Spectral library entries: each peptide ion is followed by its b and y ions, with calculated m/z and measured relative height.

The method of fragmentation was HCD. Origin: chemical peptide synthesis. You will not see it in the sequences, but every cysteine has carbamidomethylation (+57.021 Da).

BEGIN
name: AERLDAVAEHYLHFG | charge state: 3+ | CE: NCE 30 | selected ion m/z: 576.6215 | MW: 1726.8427
M/Z	abundance	annotation
201.087	93	b2+
223.108	944	y2+
328.672	56	b6++
360.167	315	y3+
378.206	56	b7++
387.190	519	y6++
451.711	56	y7++
473.251	167	y4+
487.230	222	y8++
546.775	1000	b10++
572.283	93	y10++
585.299	333	b5+
628.307	1000	b11++
636.314	296	y5+
656.336	648	b6+
684.849	926	b12++
753.378	759	b13++
755.405	537	b7+
773.373	278	y6+
826.442	389	b8+
902.416	130	y7+
955.484	574	b9+
973.453	130	y8+
1368.691	130	b12+
END

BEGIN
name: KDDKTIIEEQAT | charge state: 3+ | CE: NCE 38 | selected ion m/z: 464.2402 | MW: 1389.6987
M/Z	abundance	annotation
120.066	1000	y1+
191.103	110	y2+
244.129	130	b2+
351.195	30	b6++
359.156	150	b3+
407.737	30	b7++
487.251	190	b4+
536.780	60	b9++
574.296	10	y10++
588.299	100	b5+
701.383	150	b6+
814.467	110	b7+
943.509	80	b8+
1072.552	30	b9+
END

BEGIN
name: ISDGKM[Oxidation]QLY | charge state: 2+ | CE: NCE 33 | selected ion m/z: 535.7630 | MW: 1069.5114
M/Z	abundance	annotation
182.081	630	y1+
201.123	550	b2+
295.165	150	y2+
316.150	40	b3+
373.172	20	b4+
388.684	130	b7++
423.224	60	y3+
445.226	20	b8++
479.221	10	y8++
501.267	110	b5+
570.259	130	y4+
648.302	100	b6+
698.354	50	y5+
755.376	240	y6+
776.361	1000	b7+
870.403	300	y7+
889.445	100	b8+
957.435	570	y8+
END

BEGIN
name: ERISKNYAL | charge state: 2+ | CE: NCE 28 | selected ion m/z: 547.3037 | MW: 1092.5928
M/Z	abundance	annotation
132.102	80	y1+
203.139	210	y2+
286.151	120	b2+
364.706	80	b6++
366.202	90	y3+
399.235	80	b3+
446.238	580	b7++
481.756	1000	b8++
482.782	310	y8++
486.267	210	b4+
608.340	40	y5+
614.362	390	b5+
695.372	40	y6+
728.405	400	b6+
808.456	60	y7+
891.468	220	b7+
962.505	50	b8+
END

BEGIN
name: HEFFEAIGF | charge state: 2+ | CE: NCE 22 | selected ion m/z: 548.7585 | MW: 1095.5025
M/Z	abundance	annotation
166.086	410	y1+
223.108	990	y2+
267.109	20	b2+
336.192	100	y3+
345.648	20	b5++
381.166	120	b6++
407.229	20	y4+
414.177	10	b3+
437.708	80	b7++
466.219	70	b8++
561.246	30	b4+
690.288	130	b5+
761.325	820	b6+
874.409	1000	b7+
931.431	380	b8+
END

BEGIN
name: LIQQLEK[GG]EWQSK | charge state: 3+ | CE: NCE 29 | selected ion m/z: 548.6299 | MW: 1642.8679
M/Z	abundance	annotation
147.113	160	y1+
227.175	550	b2+
234.145	610	y2+
355.234	140	b3+
362.203	310	y3+
460.235	230	y6++
483.293	170	b4+
524.757	110	y7++
548.283	780	y4+
581.299	270	y8++
596.377	70	b5+
645.328	130	y9++
677.325	700	y5+
709.357	630	y10++
765.899	1000	y11++
919.463	450	y6+
1048.506	380	y7+
1161.590	350	y8+
1289.648	110	y9+
END

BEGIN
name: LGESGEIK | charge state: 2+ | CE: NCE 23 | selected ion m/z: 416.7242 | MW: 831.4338
M/Z	abundance	annotation
147.113	50	y1+
171.113	290	b2+
260.197	80	y2+
300.155	90	b3+
331.671	20	y6++
387.187	30	b4+
446.261	80	y4+
533.293	290	y5+
573.251	40	b6+
662.336	390	y6+
719.357	1000	y7+
END

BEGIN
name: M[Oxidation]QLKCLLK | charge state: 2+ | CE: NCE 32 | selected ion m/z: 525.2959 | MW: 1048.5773
M/Z	abundance	annotation
147.113	1000	y1+
260.197	410	y2+
276.101	550	b2+
339.159	80	b5++
373.281	130	y3+
387.749	40	y6++
389.185	370	b3+
395.701	100	b6++
451.778	60	y7++
517.280	90	b4+
533.312	480	y4+
661.407	620	y5+
677.311	240	b5+
774.491	980	y6+
790.395	450	b6+
902.549	120	y7+
903.479	200	b7+
END

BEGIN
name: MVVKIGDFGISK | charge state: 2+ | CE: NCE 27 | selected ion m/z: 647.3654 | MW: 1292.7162
M/Z	abundance	annotation
147.113	130	y1+
231.116	880	b2+
234.145	460	y2+
330.185	310	b3+
347.229	40	y3+
404.250	50	y4+
458.280	140	b4+
474.255	40	b9++
482.777	360	y9++
532.311	820	y10++
551.319	560	y5+
571.364	350	b5+
581.845	130	y11++
628.385	30	b6+
666.346	70	y6+
723.367	840	y7+
743.412	270	b7+
836.451	1000	y8+
947.502	90	b9+
964.546	550	y9+
1060.586	140	b10+
1063.615	420	y10+
1147.618	70	b11+
1162.683	40	y11+
END